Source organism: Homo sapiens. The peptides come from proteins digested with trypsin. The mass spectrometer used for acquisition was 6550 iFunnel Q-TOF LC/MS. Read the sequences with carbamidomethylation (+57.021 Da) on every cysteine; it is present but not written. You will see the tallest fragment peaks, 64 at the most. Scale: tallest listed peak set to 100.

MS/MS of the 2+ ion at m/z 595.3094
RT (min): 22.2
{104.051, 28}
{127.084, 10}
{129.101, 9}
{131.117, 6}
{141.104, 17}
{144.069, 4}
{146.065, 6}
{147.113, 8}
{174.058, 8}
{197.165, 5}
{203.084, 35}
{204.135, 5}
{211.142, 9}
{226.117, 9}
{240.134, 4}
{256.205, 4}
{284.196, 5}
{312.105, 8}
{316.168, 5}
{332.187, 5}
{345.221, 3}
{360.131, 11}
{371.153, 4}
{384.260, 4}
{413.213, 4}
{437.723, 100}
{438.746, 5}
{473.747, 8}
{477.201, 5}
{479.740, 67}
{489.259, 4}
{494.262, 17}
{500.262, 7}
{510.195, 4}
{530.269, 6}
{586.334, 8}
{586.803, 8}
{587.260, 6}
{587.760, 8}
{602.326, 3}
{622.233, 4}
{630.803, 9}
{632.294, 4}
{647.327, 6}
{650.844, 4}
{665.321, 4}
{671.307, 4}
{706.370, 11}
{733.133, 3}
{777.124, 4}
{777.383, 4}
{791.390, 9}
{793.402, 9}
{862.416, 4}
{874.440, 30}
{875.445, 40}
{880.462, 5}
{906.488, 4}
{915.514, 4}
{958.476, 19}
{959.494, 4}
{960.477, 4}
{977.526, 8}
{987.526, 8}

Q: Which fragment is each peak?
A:
147.113	y1+
204.135	y2+
332.187	y3+
777.383	y7+
874.440	y8+
437.723	y8++
987.526	y9+
494.262	y9++
203.084	b2+
316.168	b3+
129.101	y1-H2O+
586.803	precursor-NH3++
104.051	Imm-M

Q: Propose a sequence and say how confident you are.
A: AMLPPNSFQGK, probable

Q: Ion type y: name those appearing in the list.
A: y1, y2, y3, y7, y8 and y9.

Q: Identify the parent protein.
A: 2,4-dienoyl-CoA reductase [(3E)-enoyl-CoA-producing], mitochondrial (DECR1, Q16698), residues 50 to 60.

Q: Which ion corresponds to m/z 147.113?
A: m/z 147.113 is identified as y1+, representing the last residue (K), charge 1+.